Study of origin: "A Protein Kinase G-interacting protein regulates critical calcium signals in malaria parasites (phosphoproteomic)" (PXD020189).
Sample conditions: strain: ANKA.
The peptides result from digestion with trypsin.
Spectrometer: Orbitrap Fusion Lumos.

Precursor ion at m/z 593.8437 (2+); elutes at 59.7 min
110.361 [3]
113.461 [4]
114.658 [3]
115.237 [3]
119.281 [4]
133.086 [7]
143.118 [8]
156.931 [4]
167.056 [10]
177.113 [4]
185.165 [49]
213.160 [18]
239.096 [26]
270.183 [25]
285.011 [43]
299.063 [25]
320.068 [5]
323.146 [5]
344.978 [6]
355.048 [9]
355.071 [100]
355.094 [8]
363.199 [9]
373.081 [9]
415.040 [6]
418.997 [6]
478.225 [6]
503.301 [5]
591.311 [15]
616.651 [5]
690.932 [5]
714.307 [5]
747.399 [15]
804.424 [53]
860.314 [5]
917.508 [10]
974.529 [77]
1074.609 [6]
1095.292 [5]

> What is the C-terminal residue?
The residue is arginine (R).

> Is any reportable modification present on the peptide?
No, none.

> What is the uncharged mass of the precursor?
It comes to 1185.673 Da, via (m/z − 1.00728) × 2.

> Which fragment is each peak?
363.199	y3 +TSR
478.225	y4 +D
591.311	y5 +L
747.399	y7 +GV
804.424	y8 +G
917.508	y9 +L
974.529	y10 +G
213.160	b2 +IV
270.183	b3 +G
185.165	a2

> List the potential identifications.
1. IVGLGGVLDTSR [0.99]

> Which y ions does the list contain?
y3, y4, y5, y7, y8, y9 and y10.

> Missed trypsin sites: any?
None.